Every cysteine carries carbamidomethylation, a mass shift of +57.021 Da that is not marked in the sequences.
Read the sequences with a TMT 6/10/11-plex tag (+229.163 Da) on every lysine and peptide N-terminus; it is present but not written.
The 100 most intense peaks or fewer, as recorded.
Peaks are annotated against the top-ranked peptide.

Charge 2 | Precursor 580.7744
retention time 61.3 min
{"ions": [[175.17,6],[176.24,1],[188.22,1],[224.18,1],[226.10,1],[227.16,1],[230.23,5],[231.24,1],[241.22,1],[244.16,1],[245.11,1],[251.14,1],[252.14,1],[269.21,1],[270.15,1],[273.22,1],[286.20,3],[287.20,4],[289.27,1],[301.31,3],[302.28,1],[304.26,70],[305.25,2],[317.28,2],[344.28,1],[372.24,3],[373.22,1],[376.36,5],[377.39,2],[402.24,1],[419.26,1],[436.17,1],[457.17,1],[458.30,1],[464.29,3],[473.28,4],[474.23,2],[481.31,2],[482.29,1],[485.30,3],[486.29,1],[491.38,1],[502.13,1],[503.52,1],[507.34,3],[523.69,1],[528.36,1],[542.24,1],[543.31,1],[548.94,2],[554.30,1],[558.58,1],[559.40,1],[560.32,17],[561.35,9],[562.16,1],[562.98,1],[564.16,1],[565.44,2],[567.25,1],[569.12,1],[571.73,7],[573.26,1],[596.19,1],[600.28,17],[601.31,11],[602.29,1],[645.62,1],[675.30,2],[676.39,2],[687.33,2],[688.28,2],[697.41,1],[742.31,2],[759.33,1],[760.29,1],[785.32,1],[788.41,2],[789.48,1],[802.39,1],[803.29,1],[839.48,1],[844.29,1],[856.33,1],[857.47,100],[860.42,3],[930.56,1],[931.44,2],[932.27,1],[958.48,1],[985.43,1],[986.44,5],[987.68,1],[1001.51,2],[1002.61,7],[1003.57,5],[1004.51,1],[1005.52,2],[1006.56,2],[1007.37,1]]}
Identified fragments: [(175.17, "y_1 +R"), (304.26, "y_2 +E"), (317.28, "b_1 +S"), (464.29, "b_2 +F"), (857.47, "b_5 +DYD"), (986.44, "b_6 +E"), (286.20, "y_2-H2O"), (287.20, "y_2-NH3"), (571.73, "parent-H2O++")]
Best match: SFDYDER
Estimated probability: 0.95
Modifications: only the fixed ones
Calculated mass: 1159.5349 Da
Precursor mass error: -0.5 ppm
Explained intensity: 54%
Bonds covered: 4 of 6
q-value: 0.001
Taxon: Paratrimastix pyriformis

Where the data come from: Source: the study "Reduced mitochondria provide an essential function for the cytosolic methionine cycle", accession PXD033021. Sample origin: Paratrimastix pyriformis. Digested with trypsin. Run on Orbitrap Fusion, fragmented with CID. Fragment tolerance: 0.5 m/z.